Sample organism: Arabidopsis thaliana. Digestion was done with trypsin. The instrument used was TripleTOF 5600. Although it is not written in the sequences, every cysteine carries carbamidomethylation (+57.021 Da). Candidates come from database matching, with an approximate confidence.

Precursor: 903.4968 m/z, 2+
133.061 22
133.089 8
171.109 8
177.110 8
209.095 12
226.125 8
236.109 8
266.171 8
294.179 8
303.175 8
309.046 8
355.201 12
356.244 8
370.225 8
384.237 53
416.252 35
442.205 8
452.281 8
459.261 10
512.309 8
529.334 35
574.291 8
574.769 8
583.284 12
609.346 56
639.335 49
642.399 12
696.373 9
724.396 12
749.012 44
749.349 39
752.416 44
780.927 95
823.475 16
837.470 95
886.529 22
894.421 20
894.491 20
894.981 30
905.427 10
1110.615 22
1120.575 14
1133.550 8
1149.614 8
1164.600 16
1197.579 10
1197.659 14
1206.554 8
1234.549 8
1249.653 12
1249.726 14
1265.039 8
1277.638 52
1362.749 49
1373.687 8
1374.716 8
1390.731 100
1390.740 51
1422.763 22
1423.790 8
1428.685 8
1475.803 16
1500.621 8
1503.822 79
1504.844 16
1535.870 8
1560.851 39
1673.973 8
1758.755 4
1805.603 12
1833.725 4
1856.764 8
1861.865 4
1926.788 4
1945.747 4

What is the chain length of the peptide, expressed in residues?
16 residues in total.

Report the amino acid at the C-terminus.
Asparagine (N).

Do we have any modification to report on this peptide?
None.

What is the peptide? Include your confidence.
NRIPQSPQENLILGLN
Certainty: almost certain, 99%

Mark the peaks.
133.061 y(1) | 416.252 y(4) | 529.334 y(5) | 1110.615 y(10) | 1197.659 y(11) | 1422.763 y(13) | 384.237 b(3) | 609.346 b(5) | 696.373 b(6) | 639.335 b(11) 2+ | 1390.740 b(12) | 1503.822 b(13) | 752.416 b(13) 2+ | 1560.851 b(14) | 780.927 b(14) 2+ | 837.470 b(15) 2+ | 512.309 y(5)-NH3 | 356.244 a(3) | 1362.749 a(12) | 894.491 parent-H2O 2+ | 894.981 parent-NH3 2+

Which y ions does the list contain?
y1, y4, y5, y10, y11 and y13.

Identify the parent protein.
26S proteasome non-ATPase regulatory subunit 8 homolog A (RPN12A, Q9SGW3), residues 97 to 112 (other genes whose proteins hold it: 1).